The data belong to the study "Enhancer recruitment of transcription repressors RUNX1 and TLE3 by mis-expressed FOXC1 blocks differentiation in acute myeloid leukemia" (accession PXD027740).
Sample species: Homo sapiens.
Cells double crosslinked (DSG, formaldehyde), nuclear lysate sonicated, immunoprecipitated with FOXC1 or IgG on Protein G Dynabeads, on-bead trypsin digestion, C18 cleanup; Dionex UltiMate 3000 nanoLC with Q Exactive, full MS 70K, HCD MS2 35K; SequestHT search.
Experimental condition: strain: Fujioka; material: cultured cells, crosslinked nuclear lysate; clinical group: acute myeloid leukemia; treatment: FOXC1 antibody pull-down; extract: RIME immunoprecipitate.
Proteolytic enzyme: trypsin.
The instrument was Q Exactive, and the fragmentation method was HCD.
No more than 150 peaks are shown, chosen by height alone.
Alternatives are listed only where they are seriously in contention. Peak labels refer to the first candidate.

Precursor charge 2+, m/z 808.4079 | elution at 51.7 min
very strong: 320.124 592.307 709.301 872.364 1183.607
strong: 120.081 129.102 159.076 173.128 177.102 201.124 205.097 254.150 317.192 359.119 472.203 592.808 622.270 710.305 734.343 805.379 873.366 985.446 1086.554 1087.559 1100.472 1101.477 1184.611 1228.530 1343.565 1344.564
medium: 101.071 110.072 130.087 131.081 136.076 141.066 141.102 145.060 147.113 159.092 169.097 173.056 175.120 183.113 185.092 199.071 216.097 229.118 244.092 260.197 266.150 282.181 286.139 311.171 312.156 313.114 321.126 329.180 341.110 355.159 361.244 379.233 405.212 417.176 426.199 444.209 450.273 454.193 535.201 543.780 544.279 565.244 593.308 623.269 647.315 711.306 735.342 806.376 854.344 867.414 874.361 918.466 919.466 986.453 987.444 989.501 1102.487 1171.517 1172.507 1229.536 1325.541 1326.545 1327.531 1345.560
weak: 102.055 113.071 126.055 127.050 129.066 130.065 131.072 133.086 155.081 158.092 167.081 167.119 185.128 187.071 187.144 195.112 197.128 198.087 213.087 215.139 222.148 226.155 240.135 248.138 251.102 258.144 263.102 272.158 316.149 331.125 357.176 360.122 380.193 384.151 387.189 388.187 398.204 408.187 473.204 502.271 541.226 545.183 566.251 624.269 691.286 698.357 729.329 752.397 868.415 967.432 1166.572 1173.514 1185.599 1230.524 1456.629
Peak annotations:
175.12 → y1 +R
317.19 → y3 +AA
647.32 → y7
734.34 → y8 +S
805.38 → y9 +A
918.47 → y10 +L
989.50 → y11 +A
1086.55 → y12 +P
543.78 → y12++
1183.61 → y13 +P
592.31 → y13++
205.10 → b2 +GF
320.12 → b3 +D
698.36 → b7
158.09 → y1-NH3
177.10 → a2
198.09 → internal ASG-H2O
216.10 → internal ASG
254.15 → internal LAS-H2O
266.15 → internal PPA
272.16 → internal LAS
282.18 → internal PAL
329.18 → internal LASG
331.13 → internal GSAD
379.23 → internal LPPA
450.27 → internal PPALA
120.08 → Imm-F
321.13 → b3 isotope
544.28 → y12++ isotope
592.81 → y13++ isotope
593.31 → y13++ 2nd isotope
735.34 → y8 isotope
806.38 → y9 isotope
919.47 → y10 isotope
1087.56 → y12 isotope
1184.61 → y13 isotope
Sequence: GFDLPPALASGSADAAR (99%)
Formula: C70H110N20O24
Monoisotopic mass: 1614.8002 Da
Precursor mass error: +0.7 ppm
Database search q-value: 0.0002
Protein match: Homeobox protein Hox-A10 (HOXA10, P31260)
Protein positions: 249-265
Taxon: Homo sapiens
Neutral mass: 1614.801 Da